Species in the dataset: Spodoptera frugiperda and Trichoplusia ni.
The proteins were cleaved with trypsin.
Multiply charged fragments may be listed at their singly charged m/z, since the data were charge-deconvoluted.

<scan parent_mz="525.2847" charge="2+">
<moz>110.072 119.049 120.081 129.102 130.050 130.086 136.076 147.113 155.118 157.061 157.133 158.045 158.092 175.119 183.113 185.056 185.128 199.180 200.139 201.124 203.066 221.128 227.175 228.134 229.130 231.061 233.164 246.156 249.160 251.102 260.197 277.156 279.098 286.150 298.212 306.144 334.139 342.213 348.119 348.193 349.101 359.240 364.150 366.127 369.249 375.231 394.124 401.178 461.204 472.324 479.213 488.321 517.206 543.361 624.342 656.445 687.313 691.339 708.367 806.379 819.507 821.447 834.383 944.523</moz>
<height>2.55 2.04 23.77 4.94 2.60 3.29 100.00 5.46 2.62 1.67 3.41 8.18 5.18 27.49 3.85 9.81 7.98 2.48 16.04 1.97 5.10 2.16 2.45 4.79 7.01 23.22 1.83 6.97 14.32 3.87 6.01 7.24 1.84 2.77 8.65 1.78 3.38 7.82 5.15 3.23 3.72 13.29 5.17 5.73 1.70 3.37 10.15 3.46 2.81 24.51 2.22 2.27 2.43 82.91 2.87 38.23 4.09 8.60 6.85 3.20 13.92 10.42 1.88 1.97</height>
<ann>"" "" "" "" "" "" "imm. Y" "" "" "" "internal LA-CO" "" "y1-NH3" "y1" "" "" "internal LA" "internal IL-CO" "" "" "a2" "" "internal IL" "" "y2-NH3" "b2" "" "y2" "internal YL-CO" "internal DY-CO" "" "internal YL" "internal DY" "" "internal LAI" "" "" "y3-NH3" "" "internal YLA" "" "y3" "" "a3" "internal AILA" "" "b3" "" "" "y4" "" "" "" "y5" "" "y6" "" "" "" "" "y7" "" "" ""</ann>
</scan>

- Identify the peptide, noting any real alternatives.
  {"N[Deamidated]DYLAILAR": "near certain"}

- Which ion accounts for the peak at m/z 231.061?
  Peak m/z 231.061 -> b2: the first 2 residues (ND), charge 1+.

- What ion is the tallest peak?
  The ion observed at m/z 136.076 is imm. Y. It represents the immonium ion of tyrosine.

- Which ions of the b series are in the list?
  b2 and b3.

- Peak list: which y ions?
  y1, y2, y3, y4, y5, y6 and y7.